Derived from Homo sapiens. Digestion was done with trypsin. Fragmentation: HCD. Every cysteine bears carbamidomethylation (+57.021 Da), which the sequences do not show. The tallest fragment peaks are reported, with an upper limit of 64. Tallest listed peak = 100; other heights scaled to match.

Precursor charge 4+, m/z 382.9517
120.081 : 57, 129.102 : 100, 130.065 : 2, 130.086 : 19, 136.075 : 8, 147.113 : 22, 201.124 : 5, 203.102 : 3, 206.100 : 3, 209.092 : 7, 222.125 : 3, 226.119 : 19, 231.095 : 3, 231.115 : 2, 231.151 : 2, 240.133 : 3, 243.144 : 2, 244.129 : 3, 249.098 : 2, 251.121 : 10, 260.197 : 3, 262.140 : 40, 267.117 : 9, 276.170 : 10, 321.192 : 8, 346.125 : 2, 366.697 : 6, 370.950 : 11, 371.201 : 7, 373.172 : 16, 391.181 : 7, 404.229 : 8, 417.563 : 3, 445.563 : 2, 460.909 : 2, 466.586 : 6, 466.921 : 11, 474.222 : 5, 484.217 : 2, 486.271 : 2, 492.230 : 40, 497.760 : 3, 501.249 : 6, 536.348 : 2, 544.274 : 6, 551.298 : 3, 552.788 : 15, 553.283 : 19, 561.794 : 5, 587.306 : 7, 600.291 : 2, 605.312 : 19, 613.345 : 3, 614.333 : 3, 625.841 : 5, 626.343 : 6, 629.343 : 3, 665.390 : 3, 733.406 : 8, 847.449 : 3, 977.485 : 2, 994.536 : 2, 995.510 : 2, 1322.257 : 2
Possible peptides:
1. MFKQFNKLTEDK - near certain
Modified residues: none
Precursor mass error: +1.4 ppm
Intensity explained: 73%
Backbone bonds with an ion: 11 of 11
Source protein: Transcription intermediary factor 1-beta (TRIM28, Q13263)
Protein positions: 768-779
Organism: Homo sapiens
Stretches of unproven order: none
Ion assignments: 120.081 (F immonium), 129.102 (y1-H2O+), 130.086 (y1-NH3+), 147.113 (y1+), 243.144 (internal-NK), 244.129 (y2-H2O+), 251.121 (a2+), 262.140 (y2+), 276.170 (internal-FK), 346.125 (internal-TED), 373.172 (y3-H2O+), 391.181 (y3+), 404.229 (internal-FKQ), 417.563 (y10+++), 466.586 (y11+++), 474.222 (y4-H2O+), 492.230 (y4+), 497.760 (y8++), 551.298 (internal-FKQF), 552.788 (y9-H2O++), 553.283 (y9-NH3++), 561.794 (y9++), 587.306 (y5-H2O+), 605.312 (y5+), 625.841 (y10++), 626.343 (y10++ 13C), 733.406 (y6+), 847.449 (y7+), 977.485 (y8-NH3+)